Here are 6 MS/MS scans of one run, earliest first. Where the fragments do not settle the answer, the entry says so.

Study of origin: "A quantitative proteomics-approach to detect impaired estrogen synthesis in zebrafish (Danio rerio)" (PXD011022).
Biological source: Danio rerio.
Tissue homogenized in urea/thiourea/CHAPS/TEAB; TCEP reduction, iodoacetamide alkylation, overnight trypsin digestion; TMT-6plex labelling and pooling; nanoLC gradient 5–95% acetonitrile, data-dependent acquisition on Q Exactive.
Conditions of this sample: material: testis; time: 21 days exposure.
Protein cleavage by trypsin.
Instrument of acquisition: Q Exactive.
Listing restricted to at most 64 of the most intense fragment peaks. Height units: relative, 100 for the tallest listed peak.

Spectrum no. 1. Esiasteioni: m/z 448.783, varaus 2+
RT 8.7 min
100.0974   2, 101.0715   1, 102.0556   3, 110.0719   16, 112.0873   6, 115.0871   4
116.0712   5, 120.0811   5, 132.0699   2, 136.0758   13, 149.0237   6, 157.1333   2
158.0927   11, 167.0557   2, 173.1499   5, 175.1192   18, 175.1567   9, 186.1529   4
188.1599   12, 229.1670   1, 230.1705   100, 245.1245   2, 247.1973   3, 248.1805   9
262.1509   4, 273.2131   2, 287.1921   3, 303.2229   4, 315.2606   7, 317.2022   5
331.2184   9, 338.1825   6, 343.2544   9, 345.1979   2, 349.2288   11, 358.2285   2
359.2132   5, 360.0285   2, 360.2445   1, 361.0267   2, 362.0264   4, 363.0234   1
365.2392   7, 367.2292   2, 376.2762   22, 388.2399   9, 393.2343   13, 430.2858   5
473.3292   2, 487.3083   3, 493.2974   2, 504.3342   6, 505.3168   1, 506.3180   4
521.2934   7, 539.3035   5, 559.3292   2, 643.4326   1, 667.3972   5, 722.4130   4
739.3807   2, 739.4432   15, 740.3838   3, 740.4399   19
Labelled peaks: no assignments
Candidate: unidentified
Precursor neutral mass: 895.551 Da

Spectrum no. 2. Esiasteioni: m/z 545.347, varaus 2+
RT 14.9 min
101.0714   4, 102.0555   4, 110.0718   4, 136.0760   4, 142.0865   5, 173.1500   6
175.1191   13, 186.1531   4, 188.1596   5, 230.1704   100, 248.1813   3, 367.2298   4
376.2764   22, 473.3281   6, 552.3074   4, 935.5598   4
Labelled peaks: no assignments
Candidate: unknown
Precursor neutral mass: 1088.679 Da

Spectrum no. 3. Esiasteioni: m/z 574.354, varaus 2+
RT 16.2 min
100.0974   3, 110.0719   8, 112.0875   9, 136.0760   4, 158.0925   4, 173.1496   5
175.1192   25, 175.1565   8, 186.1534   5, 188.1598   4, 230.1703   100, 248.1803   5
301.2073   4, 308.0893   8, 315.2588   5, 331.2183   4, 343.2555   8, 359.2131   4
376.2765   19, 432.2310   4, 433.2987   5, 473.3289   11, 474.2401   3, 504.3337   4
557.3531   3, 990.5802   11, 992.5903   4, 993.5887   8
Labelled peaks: no assignments
Candidate: no confident match
Precursor neutral mass: 1146.693 Da

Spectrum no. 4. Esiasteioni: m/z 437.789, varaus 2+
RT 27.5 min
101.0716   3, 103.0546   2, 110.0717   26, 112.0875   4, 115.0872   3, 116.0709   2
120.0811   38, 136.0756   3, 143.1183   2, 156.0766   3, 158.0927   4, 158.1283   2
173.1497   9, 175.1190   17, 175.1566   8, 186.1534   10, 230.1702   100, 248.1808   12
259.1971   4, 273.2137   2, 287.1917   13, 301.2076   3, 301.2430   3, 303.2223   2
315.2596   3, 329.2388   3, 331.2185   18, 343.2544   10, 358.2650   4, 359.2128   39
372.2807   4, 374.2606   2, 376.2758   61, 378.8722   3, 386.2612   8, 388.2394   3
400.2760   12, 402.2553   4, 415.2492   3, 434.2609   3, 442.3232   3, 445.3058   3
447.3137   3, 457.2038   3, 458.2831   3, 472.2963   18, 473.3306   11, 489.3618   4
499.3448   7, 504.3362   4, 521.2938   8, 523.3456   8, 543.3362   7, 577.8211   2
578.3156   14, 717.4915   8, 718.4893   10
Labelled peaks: no assignments
Candidate: unknown
Precursor neutral mass: 873.563 Da

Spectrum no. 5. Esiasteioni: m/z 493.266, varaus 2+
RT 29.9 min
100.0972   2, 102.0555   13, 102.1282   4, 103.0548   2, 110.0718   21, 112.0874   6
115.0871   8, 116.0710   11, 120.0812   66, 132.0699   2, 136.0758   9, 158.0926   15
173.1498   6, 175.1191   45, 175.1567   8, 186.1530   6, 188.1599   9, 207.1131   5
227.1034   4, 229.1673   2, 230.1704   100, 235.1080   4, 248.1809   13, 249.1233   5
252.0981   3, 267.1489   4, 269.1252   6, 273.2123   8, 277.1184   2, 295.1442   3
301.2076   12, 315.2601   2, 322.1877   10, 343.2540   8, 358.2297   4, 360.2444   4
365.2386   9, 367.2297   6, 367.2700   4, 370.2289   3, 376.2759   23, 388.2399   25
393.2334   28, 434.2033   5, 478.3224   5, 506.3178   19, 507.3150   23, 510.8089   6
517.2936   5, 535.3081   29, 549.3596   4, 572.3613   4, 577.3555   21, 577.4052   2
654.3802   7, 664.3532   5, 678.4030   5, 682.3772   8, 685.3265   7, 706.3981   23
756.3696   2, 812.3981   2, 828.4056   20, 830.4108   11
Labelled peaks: no assignments
Candidate: not identified
Precursor neutral mass: 984.517 Da

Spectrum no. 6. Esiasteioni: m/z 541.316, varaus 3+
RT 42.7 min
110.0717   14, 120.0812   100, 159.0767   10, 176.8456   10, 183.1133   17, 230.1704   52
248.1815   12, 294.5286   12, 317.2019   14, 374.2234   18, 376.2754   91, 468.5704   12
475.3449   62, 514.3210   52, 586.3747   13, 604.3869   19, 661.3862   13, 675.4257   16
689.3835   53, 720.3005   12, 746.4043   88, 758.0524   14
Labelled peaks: no assignments
Candidate: none found
Precursor neutral mass: 1620.926 Da